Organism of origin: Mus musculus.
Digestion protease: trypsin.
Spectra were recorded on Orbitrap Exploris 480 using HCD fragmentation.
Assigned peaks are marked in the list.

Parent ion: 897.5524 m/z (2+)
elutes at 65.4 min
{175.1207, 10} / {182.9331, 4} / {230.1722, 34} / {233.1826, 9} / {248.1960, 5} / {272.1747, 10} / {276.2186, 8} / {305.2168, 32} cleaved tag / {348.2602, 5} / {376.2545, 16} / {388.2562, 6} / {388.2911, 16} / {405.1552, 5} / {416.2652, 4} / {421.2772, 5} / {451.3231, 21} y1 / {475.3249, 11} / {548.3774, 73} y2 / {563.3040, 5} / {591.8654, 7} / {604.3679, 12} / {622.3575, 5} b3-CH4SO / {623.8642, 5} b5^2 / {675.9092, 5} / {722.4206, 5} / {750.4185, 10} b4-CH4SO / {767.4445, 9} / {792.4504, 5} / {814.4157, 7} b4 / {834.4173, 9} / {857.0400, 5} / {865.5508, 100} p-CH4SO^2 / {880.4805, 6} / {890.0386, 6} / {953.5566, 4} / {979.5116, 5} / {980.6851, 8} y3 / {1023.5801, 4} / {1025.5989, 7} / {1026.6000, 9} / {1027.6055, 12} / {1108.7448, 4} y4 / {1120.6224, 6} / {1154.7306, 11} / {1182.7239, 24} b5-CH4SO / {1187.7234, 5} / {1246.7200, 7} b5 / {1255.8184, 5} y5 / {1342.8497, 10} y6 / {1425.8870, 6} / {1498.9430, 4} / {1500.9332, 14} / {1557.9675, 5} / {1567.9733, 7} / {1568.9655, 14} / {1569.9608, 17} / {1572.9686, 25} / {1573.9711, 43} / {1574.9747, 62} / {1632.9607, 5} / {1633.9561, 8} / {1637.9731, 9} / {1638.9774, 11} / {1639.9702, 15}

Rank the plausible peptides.
1) [+304.2071]-M[+15.9949]SFQK[+304.2071]PK[+304.2071], very strong

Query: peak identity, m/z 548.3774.
m/z 548.3774 is y2: the last 2 residues (PK), charge 1+.